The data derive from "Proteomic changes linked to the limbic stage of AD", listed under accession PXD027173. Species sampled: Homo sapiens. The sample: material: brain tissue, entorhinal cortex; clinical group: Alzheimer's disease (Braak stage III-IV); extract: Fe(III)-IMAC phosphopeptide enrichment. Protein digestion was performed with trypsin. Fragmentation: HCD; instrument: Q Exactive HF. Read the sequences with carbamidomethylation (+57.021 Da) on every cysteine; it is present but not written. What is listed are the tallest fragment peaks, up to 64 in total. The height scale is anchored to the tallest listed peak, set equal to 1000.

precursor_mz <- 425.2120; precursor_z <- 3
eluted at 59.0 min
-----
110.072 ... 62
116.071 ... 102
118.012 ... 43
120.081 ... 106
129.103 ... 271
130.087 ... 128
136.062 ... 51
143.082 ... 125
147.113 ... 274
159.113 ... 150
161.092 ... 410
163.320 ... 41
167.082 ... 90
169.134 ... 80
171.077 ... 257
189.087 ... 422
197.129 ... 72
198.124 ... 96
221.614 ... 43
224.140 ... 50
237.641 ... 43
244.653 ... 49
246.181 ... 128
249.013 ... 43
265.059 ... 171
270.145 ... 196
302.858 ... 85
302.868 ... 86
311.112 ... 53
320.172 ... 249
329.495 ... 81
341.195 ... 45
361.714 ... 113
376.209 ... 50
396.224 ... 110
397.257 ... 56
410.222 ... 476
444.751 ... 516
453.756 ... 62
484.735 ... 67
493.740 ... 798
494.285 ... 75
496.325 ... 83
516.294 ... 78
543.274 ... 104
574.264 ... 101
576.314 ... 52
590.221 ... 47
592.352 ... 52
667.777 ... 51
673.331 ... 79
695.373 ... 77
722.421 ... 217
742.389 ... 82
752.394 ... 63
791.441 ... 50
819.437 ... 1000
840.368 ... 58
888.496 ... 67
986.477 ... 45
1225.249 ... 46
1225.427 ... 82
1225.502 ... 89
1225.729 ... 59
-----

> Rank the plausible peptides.
TSVPS(ph)PEHLVK 99%

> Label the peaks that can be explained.
110.072 is H immonium; 129.103 is y1-H2O; 130.087 is y1-NH3; 147.113 is y1; 161.092 is a2; 169.134 is internal-VP-CO; 171.077 is b2-H2O; 189.087 is b2; 197.129 is internal-VP; 246.181 is y2; 265.059 is internal-PS(ph); 270.145 is b3-H2O; 329.495 is y8+++; 361.714 is y6++; 396.224 is y7-H3PO4++; 444.751 is y8-H3PO4++; 484.735 is y8-H2O++; 493.740 is y8++; 494.285 is y9-H3PO4++; 496.325 is y4; 543.274 is y9++; 576.314 is internal-PEHLV; 722.421 is y6; 791.441 is y7-H3PO4; 888.496 is y8-H3PO4; 986.477 is y8